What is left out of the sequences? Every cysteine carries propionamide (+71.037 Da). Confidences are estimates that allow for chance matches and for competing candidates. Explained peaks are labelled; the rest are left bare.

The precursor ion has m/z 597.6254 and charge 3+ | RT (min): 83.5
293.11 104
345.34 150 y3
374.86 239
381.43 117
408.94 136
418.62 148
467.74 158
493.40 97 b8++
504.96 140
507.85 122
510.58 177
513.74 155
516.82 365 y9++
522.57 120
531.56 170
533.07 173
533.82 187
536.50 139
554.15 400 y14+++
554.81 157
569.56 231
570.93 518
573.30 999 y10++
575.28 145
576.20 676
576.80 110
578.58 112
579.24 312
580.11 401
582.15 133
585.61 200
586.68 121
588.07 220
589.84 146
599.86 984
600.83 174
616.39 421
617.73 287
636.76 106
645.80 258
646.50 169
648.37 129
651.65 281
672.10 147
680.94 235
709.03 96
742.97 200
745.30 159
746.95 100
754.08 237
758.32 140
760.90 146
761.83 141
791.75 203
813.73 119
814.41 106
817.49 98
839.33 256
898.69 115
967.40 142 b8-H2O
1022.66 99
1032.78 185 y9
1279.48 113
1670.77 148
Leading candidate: MHDM[+15.9949]DIPESVKFIGR 55% or M[+15.9949]HDMDIPESVKFIGR 35%
Positional isomers that this scan does not fully resolve.
Organism: Eubacterium maltosivorans; Measured neutral mass: 1789.854 Da

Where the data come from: In terms of species, the sample is from Eubacterium maltosivorans. Sample conditions: material: cells; time: late exponential phase. Digestion of the proteins employed trypsin. Instrument and fragmentation method: LTQ Orbitrap, CID. MS2 resolution: low (0.5 m/z tolerance).